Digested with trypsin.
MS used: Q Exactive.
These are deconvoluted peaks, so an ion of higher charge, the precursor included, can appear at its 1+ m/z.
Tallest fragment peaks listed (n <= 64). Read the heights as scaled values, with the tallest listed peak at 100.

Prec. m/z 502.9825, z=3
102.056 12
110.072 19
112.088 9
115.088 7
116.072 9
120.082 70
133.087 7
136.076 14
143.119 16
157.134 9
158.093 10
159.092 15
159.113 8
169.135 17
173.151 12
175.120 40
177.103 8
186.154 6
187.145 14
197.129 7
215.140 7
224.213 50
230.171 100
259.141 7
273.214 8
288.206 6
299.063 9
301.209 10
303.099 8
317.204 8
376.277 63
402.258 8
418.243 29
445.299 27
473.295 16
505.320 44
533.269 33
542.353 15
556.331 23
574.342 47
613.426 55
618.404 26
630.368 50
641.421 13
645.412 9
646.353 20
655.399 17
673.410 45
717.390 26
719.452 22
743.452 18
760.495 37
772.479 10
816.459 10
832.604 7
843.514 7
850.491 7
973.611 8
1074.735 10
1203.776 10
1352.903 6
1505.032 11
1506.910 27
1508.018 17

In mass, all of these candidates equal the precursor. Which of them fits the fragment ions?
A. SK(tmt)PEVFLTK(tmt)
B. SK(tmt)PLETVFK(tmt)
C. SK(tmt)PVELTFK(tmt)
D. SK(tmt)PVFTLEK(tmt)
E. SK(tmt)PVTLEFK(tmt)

D
b and y ions matched: 3 for A, 3 for B, 4 for C, 7 for D and 4 for E.

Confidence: 99%
Identified fragments: {"230.17": "intact tag", "120.08": "immonium F", "376.28": "y1", "613.43": "a4", "505.32": "y2", "445.30": "b2", "618.40": "y3", "719.45": "y4", "542.35": "b3", "641.42": "b4", "102.06": "immonium E"}